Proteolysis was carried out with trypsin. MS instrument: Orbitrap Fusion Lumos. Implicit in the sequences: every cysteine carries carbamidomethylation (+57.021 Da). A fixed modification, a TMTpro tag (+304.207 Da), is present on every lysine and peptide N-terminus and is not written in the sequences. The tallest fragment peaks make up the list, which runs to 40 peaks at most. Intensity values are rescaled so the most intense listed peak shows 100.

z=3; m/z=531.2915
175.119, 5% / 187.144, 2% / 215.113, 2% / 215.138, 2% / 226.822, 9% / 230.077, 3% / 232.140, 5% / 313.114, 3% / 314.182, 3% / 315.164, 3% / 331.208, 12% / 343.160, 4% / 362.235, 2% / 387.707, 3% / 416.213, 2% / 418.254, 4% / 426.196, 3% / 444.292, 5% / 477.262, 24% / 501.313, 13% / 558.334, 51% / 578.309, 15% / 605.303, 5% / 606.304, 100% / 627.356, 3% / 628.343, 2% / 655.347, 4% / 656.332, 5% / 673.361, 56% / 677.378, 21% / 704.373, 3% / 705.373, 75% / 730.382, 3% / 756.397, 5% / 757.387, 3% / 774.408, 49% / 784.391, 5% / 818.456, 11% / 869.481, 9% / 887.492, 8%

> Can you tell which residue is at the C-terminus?
R, that is, arginine.

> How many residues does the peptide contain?
A total of 13 residues.

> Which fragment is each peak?
175.119 → y1
187.144 → internal-LT-28
215.113 → y2-17
215.138 → internal-LT
230.077 → internal-N(+0.98)GG
232.140 → y2
314.182 → y3-17
331.208 → y3
343.160 → internal-N(+0.98)GGL
362.235 → b1
387.707 → y8(2+)
444.292 → y4
477.262 → b2
501.313 → y5
558.334 → y6
578.309 → a3
606.304 → b3
656.332 → y7-17
673.361 → y7
677.378 → a4
705.373 → b4
756.397 → y8-18
757.387 → y8-17
774.408 → y8
818.456 → b5
869.481 → y9-18
887.492 → y9

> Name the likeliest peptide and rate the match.
#1 GDEVLTN(+0.98)GGLVGR | 99%

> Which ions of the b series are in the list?
b1, b2, b3, b4 and b5.

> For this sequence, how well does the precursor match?
Calculated m/z 531.2919 implies an error of -0.7 ppm.